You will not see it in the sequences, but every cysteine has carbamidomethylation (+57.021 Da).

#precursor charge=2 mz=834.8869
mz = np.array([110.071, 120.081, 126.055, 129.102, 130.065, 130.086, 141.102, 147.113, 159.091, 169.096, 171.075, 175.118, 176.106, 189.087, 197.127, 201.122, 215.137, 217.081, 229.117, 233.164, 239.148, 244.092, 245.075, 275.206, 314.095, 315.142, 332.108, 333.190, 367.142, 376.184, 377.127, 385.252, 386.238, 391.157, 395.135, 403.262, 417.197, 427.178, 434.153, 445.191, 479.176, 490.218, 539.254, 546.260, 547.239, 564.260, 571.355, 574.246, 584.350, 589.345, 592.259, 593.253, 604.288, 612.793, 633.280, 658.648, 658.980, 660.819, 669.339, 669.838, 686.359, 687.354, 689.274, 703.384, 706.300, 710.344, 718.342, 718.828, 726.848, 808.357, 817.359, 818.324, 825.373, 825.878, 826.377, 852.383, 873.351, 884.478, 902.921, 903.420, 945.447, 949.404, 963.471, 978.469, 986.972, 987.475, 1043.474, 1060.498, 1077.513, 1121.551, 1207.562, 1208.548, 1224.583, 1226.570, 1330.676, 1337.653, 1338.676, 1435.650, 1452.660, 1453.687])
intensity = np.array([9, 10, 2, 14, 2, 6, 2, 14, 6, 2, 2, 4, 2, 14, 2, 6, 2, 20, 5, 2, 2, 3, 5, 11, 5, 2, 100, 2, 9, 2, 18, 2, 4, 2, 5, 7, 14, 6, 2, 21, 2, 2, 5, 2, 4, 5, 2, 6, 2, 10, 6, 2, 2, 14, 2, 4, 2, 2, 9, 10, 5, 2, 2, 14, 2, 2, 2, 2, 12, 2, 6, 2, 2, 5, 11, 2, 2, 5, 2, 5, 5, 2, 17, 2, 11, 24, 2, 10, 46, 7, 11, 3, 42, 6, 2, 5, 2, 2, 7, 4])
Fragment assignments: y1 at 147.113, y2 at 275.206, y3 at 403.262, y4 at 589.345, y5 at 703.384, y7 at 963.471, y8 at 1077.513, y8²⁺ at 539.254, y9 at 1224.583, y9²⁺ at 612.793, y10 at 1337.653, y10²⁺ at 669.339, y11²⁺ at 726.848, b2 at 217.081, b3 at 332.108, b4 at 445.191, b5 at 592.259, b6 at 706.300, y1-H2O at 129.102, y1-NH3 at 130.086, y3-H2O at 385.252, y3-NH3 at 386.238, y5-NH3 at 686.359, y7-H2O at 945.447, y8-NH3 at 1060.498, y9-NH3 at 1207.562, y9-NH3²⁺ at 604.288, y10-NH3²⁺ at 660.819, y11-NH3 at 1435.650, y11-NH3²⁺ at 718.342, b3-H2O at 314.095, b4-H2O at 427.178, b5-H2O at 574.246, b6-NH3 at 689.274, b7-NH3 at 818.324, a2 at 189.087, a4 at 417.197, p-H2O²⁺ at 825.878, p-NH3²⁺ at 826.377, int(DL-CO) at 201.122, int(DL) at 229.117, int(NE) at 244.092, int(ED) at 245.075, int(WQ) at 315.142, int(DLF) at 376.184, int(FNE) at 391.157, F immonium at 120.081, W immonium at 159.091, y10²⁺ M+1 at 669.838
Proposed peptide: SEDLFNEMNWQKK
How sure: almost certain
Modified residues: none
Precursor mass error: -1.3 ppm
Backbone bonds with an ion: 10 of 12
Protein match: Inositol 1,4,5-trisphosphate-gated calcium channel ITPR1 (ITPR1, Q14643)
Position in protein: 2255-2267
Organism: Homo sapiens
Observed mass: 1667.759 Da
Stretches of unproven order: S1-E2, E7-M8

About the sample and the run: The sample is from Homo sapiens. The digesting enzyme was trypsin. For these spectra the fragmentation method was HCD.